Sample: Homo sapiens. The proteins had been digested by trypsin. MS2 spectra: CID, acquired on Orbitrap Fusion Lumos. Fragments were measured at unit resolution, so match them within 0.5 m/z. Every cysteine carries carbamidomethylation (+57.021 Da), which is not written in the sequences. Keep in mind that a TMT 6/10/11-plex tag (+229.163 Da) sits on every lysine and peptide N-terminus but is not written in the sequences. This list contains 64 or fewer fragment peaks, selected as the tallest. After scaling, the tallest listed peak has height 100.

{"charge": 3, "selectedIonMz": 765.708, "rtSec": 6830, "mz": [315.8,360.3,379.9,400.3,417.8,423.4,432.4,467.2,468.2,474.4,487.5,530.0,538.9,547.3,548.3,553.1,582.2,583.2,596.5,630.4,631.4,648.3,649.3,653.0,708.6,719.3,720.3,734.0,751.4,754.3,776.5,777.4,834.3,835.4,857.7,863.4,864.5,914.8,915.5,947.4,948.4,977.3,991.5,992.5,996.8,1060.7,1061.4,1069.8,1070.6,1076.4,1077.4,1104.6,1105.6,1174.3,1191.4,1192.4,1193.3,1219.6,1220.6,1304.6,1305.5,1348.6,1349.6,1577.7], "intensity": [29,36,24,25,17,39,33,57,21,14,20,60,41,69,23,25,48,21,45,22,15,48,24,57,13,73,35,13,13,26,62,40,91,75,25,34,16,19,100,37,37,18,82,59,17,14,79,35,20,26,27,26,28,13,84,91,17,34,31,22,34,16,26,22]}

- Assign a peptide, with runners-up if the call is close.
  LGFTQSQIDEIDHDYER - 0.99

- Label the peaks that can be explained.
  360.3,y5²⁺
400.3,b2
417.8,y6²⁺
467.2,y3
468.2,y3+i
474.4,y7²⁺
538.9,y8²⁺
547.3,b3
548.3,b3+i
553.1,b8²⁺
582.2,y4
583.2,y4+i
596.5,y9²⁺
630.4,b4-H2O
648.3,b4
649.3,b4+i
653.0,y10²⁺
719.3,y5
720.3,y5+i
751.4,y12-H2O²⁺
776.5,b5
777.4,b5+i
834.3,y6
857.7,b13²⁺
863.4,b6
864.5,b6+i
914.8,b14²⁺
947.4,y7
948.4,y15²⁺
977.3,y16²⁺
991.5,b7
992.5,b7+i
996.8,b15²⁺
1061.4,b16²⁺
1076.4,y8
1104.6,b8
1191.4,y9
1219.6,b9
1220.6,b9+i
1304.6,y10
1348.6,b10

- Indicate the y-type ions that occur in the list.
  y3, y4, y5, y6, y7, y8, y9, y10, y15 and y16.

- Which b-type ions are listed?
  b2, b3, b4, b5, b6, b7, b8, b9, b10, b13, b14, b15 and b16.

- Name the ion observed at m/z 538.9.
  m/z 538.9 is labelled y8²⁺, which refers to the last 8 residues (EIDHDYER), charge 2+.